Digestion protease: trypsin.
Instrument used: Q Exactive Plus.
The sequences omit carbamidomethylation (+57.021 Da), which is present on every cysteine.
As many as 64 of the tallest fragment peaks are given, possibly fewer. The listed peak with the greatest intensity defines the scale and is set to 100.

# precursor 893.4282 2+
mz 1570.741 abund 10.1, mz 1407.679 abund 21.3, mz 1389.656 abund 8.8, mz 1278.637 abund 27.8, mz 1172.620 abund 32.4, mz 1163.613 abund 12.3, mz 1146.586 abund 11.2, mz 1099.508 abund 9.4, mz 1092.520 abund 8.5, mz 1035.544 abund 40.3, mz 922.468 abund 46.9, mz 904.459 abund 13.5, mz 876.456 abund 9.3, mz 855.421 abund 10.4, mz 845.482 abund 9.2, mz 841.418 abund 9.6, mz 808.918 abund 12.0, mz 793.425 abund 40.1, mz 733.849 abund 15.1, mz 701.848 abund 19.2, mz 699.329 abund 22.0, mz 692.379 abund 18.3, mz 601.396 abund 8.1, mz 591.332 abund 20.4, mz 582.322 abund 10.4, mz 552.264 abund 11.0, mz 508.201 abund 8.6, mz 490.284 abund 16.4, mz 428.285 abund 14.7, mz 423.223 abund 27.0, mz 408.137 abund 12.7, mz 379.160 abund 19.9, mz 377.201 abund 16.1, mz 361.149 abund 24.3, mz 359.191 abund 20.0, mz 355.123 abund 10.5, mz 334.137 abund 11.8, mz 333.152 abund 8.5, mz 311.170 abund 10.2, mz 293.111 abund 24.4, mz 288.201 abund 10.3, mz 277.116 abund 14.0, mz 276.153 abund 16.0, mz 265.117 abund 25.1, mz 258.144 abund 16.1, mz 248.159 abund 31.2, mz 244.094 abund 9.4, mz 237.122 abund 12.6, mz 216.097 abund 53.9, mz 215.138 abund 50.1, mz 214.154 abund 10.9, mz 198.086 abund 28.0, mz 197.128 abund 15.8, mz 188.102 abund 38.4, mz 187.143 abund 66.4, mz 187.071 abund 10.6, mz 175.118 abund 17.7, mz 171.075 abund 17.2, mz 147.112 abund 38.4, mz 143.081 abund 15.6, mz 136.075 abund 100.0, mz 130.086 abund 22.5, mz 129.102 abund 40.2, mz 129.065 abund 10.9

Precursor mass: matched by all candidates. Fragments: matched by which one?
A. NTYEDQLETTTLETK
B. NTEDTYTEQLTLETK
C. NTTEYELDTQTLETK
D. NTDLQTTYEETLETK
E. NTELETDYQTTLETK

The peptide is NTYEDQLETTTLETK (A). Matching b and y ions: 16 for A, 7 for B, 7 for C, 7 for D and 8 for E.

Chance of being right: 90%
Peak identities:
136.075	imm. Y
187.143	TL-CO internal
216.097	b2
215.138	TL internal
922.468	y8
1035.544	y9
129.102	y1-H2O
793.425	y7
147.112	y1
188.102	a2
248.159	y2
198.086	b2-H2O
1278.637	y11
265.117	TY internal
293.111	YE internal
361.149	b3-H2O
130.086	y1-NH3
1407.679	y12
591.332	y5
359.191	y3-H2O
379.160	b3
692.379	y6
490.284	y4
377.201	y3
197.128	TL-H2O internal
904.459	y8-H2O
408.137	YED internal
237.122	TY-CO internal
1163.613	y10
1146.586	y10-NH3
1570.741	y13
1389.656	y12-H2O
508.201	b4